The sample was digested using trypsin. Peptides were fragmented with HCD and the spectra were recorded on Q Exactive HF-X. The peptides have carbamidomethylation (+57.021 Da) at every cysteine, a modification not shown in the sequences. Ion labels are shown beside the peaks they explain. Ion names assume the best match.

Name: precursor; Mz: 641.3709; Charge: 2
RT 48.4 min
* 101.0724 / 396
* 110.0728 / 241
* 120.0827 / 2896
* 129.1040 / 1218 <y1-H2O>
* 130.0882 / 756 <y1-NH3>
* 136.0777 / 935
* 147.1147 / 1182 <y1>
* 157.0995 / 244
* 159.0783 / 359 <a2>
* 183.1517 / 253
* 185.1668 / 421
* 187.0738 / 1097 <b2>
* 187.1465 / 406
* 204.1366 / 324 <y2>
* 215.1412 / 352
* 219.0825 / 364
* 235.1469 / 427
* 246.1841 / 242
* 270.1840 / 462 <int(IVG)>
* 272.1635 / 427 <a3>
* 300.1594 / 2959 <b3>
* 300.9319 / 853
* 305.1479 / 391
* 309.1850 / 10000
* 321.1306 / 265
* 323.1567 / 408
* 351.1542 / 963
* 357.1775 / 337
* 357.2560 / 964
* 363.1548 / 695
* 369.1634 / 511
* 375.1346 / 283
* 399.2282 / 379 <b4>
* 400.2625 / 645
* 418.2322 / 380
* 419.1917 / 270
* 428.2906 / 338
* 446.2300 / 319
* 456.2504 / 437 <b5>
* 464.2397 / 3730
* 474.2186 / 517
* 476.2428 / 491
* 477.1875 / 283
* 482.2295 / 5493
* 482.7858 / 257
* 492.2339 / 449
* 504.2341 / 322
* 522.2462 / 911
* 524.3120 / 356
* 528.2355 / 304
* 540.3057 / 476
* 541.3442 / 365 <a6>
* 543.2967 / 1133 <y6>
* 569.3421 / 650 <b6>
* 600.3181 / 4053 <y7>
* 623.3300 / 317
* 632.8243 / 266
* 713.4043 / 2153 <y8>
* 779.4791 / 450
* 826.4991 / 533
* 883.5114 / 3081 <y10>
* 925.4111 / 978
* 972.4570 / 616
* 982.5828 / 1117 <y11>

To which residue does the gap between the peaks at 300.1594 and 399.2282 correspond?
The spacing comes out at 99.0688. That corresponds to valine (V), residue mass 99.0684.

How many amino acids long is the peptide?
Its length is 14 residues.

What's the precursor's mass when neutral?
Taking the proton mass 1.00728 off the m/z and then multiplying by 2 gives 1280.727 Da.

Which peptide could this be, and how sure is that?
GEIVGLLGPNGAGK
P(correct): 99%
Next best: none close

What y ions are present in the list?
y1, y2, y6, y7, y8, y10 and y11.